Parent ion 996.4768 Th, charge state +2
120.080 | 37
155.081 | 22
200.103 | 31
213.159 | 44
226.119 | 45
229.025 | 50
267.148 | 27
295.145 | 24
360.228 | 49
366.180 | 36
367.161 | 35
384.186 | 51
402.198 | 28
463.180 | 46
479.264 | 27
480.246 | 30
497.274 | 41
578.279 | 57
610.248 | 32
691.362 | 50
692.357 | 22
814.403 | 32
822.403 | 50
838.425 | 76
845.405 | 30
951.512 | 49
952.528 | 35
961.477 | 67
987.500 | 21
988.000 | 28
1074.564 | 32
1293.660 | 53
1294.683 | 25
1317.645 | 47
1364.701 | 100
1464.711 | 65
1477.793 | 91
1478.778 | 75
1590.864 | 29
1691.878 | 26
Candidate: TSNPQFNEIFYFEVTR (very likely, 90%)
Chemical formula: C92H130N22O28; Monoisotopic mass: 1990.9425 Da; Error: -1.7 ppm; Share of listed intensity explained: 18%; Bonds covered: 6 of 15; From protein: Ras GTPase-activating protein 2 (RASA2, Q15283); Species: Homo sapiens; Observed mass: 1990.939 Da
Ions assigned: {"Imm-F": 120.08, "y6": 814.40, "y13 2+": 845.41, "y7": 961.48, "y8": 1074.56, "y10": 1317.65, "y11": 1464.71}

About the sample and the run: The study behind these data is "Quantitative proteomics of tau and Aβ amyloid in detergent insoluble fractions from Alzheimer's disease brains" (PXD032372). The sample was taken from Homo sapiens. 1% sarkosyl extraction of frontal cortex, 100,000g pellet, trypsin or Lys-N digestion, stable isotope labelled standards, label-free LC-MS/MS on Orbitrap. Sample conditions: material: frontal cortex; clinical group: Alzheimer's disease. Protease: trypsin. The fragmentation method was HCD, and the measurements were made on Orbitrap Eclipse.